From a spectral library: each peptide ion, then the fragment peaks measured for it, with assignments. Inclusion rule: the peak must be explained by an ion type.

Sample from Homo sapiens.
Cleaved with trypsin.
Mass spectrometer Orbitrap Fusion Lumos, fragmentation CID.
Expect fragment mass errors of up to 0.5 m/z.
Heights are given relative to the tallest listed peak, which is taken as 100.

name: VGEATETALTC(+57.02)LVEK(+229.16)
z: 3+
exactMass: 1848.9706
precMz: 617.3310
M/Z;height;label
302.85;7;y3 2+
376.29;35;y1
377.29;6;y1 iso1
439.36;4;y5 2+
489.98;14;y6 2+
505.34;100;y2
506.31;33;y2 iso1
546.45;12;y7 2+
558.50;11;b11-H2O 2+
604.40;19;y3
605.53;8;y3 iso1
632.53;5;y9 2+
673.31;50;b13 2+
738.17;18;b14 2+
759.43;7;b8
872.44;8;b9
1133.55;9;b11
P(correct): 99%

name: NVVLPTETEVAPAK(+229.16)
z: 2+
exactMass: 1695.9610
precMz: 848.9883
M/Z;height;label
313.16;21;b3
376.26;11;y1
426.21;14;b4
544.35;100;y3
545.30;45;y3 iso1
615.44;47;y4
636.71;49;y10 2+
692.84;7;y11 2+
714.50;13;y5
742.91;12;y12 2+
753.50;5;b7
944.62;12;y7
983.55;6;b9
1065.62;9;b10-NH3
1066.64;5;b10-NH3 iso1
1082.67;15;b10
1136.64;9;b11-NH3
1153.67;32;b11
1271.78;37;y10
P(correct): 99%

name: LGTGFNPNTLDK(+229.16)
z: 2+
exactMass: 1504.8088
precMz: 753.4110
M/Z;height;label
376.18;40;y1
377.25;13;y1 iso1
449.97;9;y6-H2O 2+
491.27;38;y2
492.26;14;y2 iso1
572.28;10;b6-H2O
573.24;25;b6-NH3
604.41;24;y3
668.84;24;y10 2+
697.34;12;y11 2+
705.47;16;y4
744.30;21;precursor-H2O 2+
916.54;100;y6
998.57;11;b10-NH3
1030.58;30;y7
P(correct): 99%